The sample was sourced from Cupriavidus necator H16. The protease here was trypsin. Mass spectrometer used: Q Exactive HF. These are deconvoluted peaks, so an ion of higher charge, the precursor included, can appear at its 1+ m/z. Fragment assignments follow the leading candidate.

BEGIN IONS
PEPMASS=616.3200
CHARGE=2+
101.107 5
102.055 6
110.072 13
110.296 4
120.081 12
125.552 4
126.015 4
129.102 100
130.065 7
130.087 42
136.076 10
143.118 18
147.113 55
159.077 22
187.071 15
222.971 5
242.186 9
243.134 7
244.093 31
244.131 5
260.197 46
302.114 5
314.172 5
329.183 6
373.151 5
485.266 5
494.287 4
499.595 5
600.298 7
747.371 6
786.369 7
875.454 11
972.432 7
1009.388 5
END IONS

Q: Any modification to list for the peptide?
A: The answer is no.

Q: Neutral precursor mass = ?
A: 1230.625 Da, obtained as 2 × (m/z − 1.00728).

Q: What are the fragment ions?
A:
147.113 y1 +K
260.197 y2 +L
747.371 y6
875.454 y7 +K
187.071 b2 +DA
244.093 b3 +G
485.266 b5 +IK
600.298 b6 +D
786.369 b7 +W
972.432 b9 +AD
129.102 y1-H2O
130.087 y1-NH3
242.186 y2-H2O
159.077 a2
302.114 internal-DW
373.151 internal-DWA
101.107 Imm-K

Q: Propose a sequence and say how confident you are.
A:
* DAGIKDWADLK (99%)

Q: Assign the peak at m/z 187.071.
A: m/z 187.071 corresponds to b2, i.e. the first 2 residues (DA), charge 1+.

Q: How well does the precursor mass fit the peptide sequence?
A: That is an error of +0.8 ppm, since the calculated m/z is 616.3195.

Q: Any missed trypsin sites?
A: n = 1; after K5.